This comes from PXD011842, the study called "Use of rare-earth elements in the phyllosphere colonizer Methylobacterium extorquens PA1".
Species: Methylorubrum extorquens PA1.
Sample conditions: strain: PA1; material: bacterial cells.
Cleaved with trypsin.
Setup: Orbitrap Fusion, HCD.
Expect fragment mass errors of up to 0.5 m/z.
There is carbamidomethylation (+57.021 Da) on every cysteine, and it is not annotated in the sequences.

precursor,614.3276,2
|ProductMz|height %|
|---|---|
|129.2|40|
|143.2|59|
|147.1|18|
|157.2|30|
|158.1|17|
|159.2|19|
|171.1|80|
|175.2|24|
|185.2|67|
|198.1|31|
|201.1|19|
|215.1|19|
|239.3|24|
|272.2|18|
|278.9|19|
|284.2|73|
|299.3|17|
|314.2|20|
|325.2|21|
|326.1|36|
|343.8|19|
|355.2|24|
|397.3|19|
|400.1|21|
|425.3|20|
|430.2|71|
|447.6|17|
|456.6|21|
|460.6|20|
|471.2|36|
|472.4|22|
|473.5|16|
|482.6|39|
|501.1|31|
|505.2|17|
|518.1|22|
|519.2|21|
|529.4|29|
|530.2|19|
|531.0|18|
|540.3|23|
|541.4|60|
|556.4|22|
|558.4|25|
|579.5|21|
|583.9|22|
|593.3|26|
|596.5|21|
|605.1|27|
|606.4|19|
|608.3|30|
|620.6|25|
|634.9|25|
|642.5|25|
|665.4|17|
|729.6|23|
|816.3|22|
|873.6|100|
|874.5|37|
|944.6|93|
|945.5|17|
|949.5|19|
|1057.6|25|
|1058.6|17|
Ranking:
1. AVLAGSNGGAPWK (prob. 0.99)
PTMs: none | Elemental formula: C55H86N16O16 | Monoisotopic mass: 1226.6408 Da | Error: -0.1 ppm | Explained intensity: 44% | Bond coverage: 9 of 12 | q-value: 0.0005
What each peak is: 873.6: y9+; 944.6: y10+; 171.1: b2+; 284.2: b3+; 430.2: y3+; 143.2: a2+; 129.2: y1-H2O+; 874.5: y9+ 13C; 501.1: y4+; 529.4: y11++; 558.4: y5+; 1057.6: y11+; 355.2: b4+; 729.6: y7+; 540.3: y5-H2O+; 816.3: y8+; 159.2: W immonium; 147.1: y1+; 1058.6: y11+ 13C; 945.5: y10+ 13C